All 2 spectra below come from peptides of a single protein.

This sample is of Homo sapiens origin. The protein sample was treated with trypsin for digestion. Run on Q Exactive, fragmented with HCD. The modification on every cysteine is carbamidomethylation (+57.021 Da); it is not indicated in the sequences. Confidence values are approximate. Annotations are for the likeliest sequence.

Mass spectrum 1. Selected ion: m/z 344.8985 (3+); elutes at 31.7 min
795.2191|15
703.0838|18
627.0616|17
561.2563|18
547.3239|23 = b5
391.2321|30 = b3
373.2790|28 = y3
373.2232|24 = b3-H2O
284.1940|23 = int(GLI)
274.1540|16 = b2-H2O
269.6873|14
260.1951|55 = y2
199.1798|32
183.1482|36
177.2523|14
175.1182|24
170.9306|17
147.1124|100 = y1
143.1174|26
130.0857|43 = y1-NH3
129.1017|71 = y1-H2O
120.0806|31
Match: KYVVGLIIK
Probability correct: 0.99

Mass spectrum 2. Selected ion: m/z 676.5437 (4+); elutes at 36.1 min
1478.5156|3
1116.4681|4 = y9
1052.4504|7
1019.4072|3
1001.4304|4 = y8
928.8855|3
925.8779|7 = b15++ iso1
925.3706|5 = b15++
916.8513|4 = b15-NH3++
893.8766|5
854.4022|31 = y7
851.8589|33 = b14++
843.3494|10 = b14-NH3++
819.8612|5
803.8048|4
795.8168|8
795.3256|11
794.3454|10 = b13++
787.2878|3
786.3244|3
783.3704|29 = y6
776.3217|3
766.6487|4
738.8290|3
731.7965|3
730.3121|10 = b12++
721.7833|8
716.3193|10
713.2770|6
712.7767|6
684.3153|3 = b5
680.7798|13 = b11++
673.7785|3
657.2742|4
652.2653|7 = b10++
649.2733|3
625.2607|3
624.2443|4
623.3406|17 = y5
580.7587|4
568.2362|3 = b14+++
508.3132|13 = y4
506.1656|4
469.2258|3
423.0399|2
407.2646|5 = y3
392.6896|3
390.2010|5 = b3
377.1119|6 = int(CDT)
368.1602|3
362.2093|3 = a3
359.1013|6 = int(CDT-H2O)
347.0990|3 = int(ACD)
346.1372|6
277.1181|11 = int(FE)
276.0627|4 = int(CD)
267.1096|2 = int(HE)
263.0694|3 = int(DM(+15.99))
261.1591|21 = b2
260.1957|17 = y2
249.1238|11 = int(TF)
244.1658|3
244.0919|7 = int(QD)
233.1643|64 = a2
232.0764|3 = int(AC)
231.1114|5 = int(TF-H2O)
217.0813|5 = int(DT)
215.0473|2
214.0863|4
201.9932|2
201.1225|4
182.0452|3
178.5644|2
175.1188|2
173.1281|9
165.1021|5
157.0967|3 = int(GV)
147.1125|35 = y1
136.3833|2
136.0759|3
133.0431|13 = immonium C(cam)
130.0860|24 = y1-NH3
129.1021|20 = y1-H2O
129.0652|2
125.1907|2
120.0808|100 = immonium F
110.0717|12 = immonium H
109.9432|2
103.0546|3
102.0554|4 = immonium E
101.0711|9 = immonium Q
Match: LFEFM(+15.99)HETHDGVQDM(+15.99)ACDTFIK
Probability correct: 0.99

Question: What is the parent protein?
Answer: Exportin-1 (XPO1, O14980).

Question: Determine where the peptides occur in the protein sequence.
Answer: KYVVGLIIK (104-112), LFEFMHETHDGVQDMACDTFIK (569-590).

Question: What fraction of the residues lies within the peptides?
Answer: In residues: 31 of 1071, or 3%.